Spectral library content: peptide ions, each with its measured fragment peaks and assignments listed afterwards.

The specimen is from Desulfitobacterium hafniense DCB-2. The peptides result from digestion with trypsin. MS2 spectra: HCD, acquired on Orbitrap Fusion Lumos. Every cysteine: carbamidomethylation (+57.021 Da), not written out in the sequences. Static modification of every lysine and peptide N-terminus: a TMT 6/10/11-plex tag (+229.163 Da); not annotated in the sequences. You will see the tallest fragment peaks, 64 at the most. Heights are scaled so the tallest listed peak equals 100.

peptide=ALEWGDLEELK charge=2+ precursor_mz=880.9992
110.072	8	?
117.255	5	?
119.745	4	?
120.081	16	?
134.033	5	?
136.076	12	?
136.483	5	?
138.055	6	?
152.273	4	?
153.302	5	?
155.082	5	?
158.093	6	?
158.573	5	?
162.724	5	?
163.872	5	?
173.150	13	?
175.120	9	?
178.253	100	?
183.331	6	?
186.102	5	?
186.153	10	?
221.522	6	?
230.171	92	intact tag
230.178	7	?
240.099	6	?
260.977	6	?
273.213	10	a1
297.574	8	?
301.208	32	b1
331.219	16	?
344.391	7	?
376.277	35	y1
395.704	9	?
399.078	6	?
414.294	11	b2
426.874	6	?
431.224	9	?
444.303	12	?
459.315	7	?
489.365	9	y2
496.281	7	?
501.327	10	?
505.319	11	?
520.384	6	?
537.776	7	?
543.337	27	b3
618.409	12	y3
641.470	7	?
701.427	9	?
728.412	8	?
775.871	7	?
776.477	8	?
860.533	15	y5
875.483	8	?
901.465	26	b6
932.475	8	?
1002.512	7	?
1032.583	13	y7
1044.581	18	?
1143.588	9	b8
1232.339	7	?
1293.664	7	?
1506.967	7	?
1606.863	8	?
Confidence in the match: very high, 99%

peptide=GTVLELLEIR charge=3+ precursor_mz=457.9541
102.055	18	immonium E
115.087	2	?
116.071	5	?
133.086	5	?
156.114	6	?
158.093	14	y1-NH3
173.093	2	?
173.150	2	?
175.120	36	y1
178.252	13	?
197.129	8	?
199.181	8	int LL-CO
215.140	23	int LE-CO
225.124	2	int LE-H2O
227.176	6	int LL
230.163	2	?
230.171	21	intact tag
230.179	2	?
243.135	23	int LE
271.177	15	y2-NH3
274.217	2	?
287.193	8	b1
288.204	55	y2
301.208	7	?
301.245	5	?
302.212	9	?
315.261	5	?
329.240	11	?
343.256	6	?
344.215	9	?
344.250	3	?
345.198	3	?
345.255	5	?
356.219	7	int LEL
359.215	3	?
359.244	2	?
360.246	19	a2
370.230	6	b2-H2O
372.246	6	?
373.250	12	?
382.210	4	?
386.299	3	?
388.241	75	b2
399.237	5	y3-H2O
400.221	3	y3-NH3
415.252	2	?
415.289	4	?
417.247	32	y3
430.288	10	?
443.284	8	?
469.300	5	b3-H2O
487.310	100	b3
513.304	3	y4-NH3
530.332	43	y4
572.399	7	a4
600.395	39	b4
643.417	30	y5
701.443	9	a5
729.438	34	b5
754.448	11	y6-H2O
772.459	20	y6
842.522	3	b6
843.524	4	?
886.547	2	?
Confidence in the match: very high, 99%

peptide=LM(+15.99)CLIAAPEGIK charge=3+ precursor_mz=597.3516
110.072	3	?
120.081	6	?
173.150	5	?
175.157	3	?
176.160	5	?
178.248	6	?
178.255	18	?
186.153	5	?
188.160	5	?
199.108	3	?
218.151	3	?
230.171	100	intact tag
230.177	5	?
245.650	3	?
315.261	28	a1
325.665	4	?
343.256	37	b1
362.173	3	?
376.277	41	y1
386.743	3	y5^2
442.325	12	?
445.274	4	?
459.272	7	?
489.362	15	y2
496.281	6	?
501.816	4	?
515.814	11	?
546.384	9	y3
557.352	43	?
583.347	4	?
588.387	4	?
632.864	9	?
636.431	30	?
637.434	34	?
650.323	9	b3
675.428	6	y4
704.421	9	?
705.424	22	?
724.908	3	?
725.407	4	?
751.458	13	?
752.461	24	?
763.407	10	b4
772.479	14	y5
775.433	3	?
775.933	4	?
789.425	3	?
789.929	7	?
790.513	4	?
817.505	6	?
818.508	16	?
836.518	5	?
850.526	13	?
851.530	42	?
876.494	4	b5
883.531	5	b6-CH4SO
947.531	4	b6
964.613	17	?
1018.627	7	?
1021.632	4	?
1034.650	5	?
1035.652	51	?
1036.650	56	?
1038.660	47	?
Confidence in the match: very high, 99%

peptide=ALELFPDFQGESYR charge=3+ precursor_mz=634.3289
102.055	2	immonium E
103.055	2	?
120.081	67	immonium F
136.076	4	immonium Y
158.093	4	y1-NH3
165.103	2	?
175.120	10	y1
178.254	3	?
185.093	11	int PD-CO
213.088	26	int PD
223.109	4	int SY-CO
230.171	8	intact tag
235.109	3	?
251.104	2	int SY
273.213	5	a1
274.104	1	int GES
276.135	2	int FQ
301.209	14	b1
314.151	2	?
315.131	1	int QGE
321.157	3	y2-NH3
332.162	2	?
338.184	3	y2
359.173	2	?
360.157	6	int FPD
361.168	1	y6-H2O^2
376.278	2	?
377.184	3	?
386.298	4	a2
391.163	1	int DFQ
408.189	3	y3-NH3
414.293	17	b2
425.216	11	y3
487.310	2	?
488.216	2	int PDFQ
509.372	2	?
515.342	12	a3
542.334	2	?
543.337	100	b3
549.748	2	y9^2
554.259	3	y4
576.243	1	?
594.254	1	y5-NH3
611.280	28	y5
628.426	12	a4
655.419	2	?
656.421	64	b4
697.447	2	?
721.329	2	y6-H2O
722.314	8	y6-NH3
739.339	14	y6
744.412	2	?
775.494	9	a5
803.489	18	b5
851.370	2	?
869.385	2	y7-NH3
886.408	31	y7
983.423	1	y8-H2O
984.412	3	y8-NH3
1001.435	21	y8
1015.570	5	b7
1080.478	2	y9-H2O
1081.471	3	y9-NH3
1098.487	29	y9
Confidence in the match: very high, 99%

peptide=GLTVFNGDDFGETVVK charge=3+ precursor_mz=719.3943
110.072	4	?
120.081	61	immonium F
136.076	24	?
173.129	15	int TV-CO
178.250	17	?
178.257	8	?
187.072	5	int GE
201.124	7	int TV
205.098	4	int FG
213.087	7	int ET-H2O
230.171	47	intact tag
231.098	3	int ET
235.108	6	int DF-CO
244.093	3	?
262.119	7	int FN
263.103	3	int DF
270.109	10	?
287.192	6	b1
288.083	4	int GDD
343.255	4	?
362.136	3	?
372.282	6	a2
376.277	64	y1
385.100	3	?
400.277	11	b2
402.127	8	int NGDD
417.142	4	?
430.287	4	?
457.299	4	?
473.330	4	a3
474.342	3	?
475.346	100	y2
483.315	9	b3-H2O
489.199	6	?
496.281	4	?
501.282	4	?
501.325	46	b3
532.169	5	?
549.196	3	?
556.367	4	?
572.399	12	a4
574.414	25	y3
582.383	9	b4-H2O
600.394	66	b4
620.397	6	?
630.331	3	?
648.349	4	?
675.462	27	y4
729.400	4	?
730.399	4	?
745.430	3	?
747.462	33	b5
764.489	3	?
803.430	5	?
804.506	5	y5
843.514	3	y6-H2O
861.515	22	?
918.527	5	b7
995.529	3	?
1033.554	13	b8
1131.556	11	b9-NH3
1148.581	52	b9
1295.649	6	b10
1352.671	4	b11
Confidence in the match: very high, 99%

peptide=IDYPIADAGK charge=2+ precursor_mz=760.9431
110.071	14	?
120.081	6	?
136.076	6	immonium Y
173.150	6	?
175.087	7	?
175.119	7	?
176.160	4	?
178.254	21	?
183.150	6	int PI-CO
186.153	5	?
188.160	4	?
211.145	5	int PI
230.171	88	intact tag
230.177	6	?
284.125	8	?
300.157	2	int IAD
315.260	20	a1
343.256	15	b1
359.214	6	?
376.277	17	y1
386.298	5	?
397.209	9	int PIAD
414.292	3	?
433.299	13	y2
440.237	4	?
450.256	3	?
458.283	100	b2
472.299	5	?
478.588	5	?
504.337	43	y3
543.336	13	?
593.352	16	a3
598.816	11	?
619.364	11	y4
621.347	29	b3
632.311	3	?
634.335	4	?
662.845	18	?
690.401	20	y5
699.319	3	?
717.377	4	?
718.401	11	b4
731.378	5	?
733.360	3	?
745.414	10	?
803.487	11	y6
831.485	10	b5
900.538	44	y7
902.522	4	b6
911.396	2	?
912.402	2	?
1017.549	20	b7
1028.532	3	?
1029.531	3	?
1063.602	18	y8
1088.589	4	b8
1163.618	4	?
1178.629	11	y9
1291.718	3	?
1324.683	3	?
1362.759	7	?
1363.753	9	?
1365.761	8	?
1366.758	9	?
Confidence in the match: very high, 99%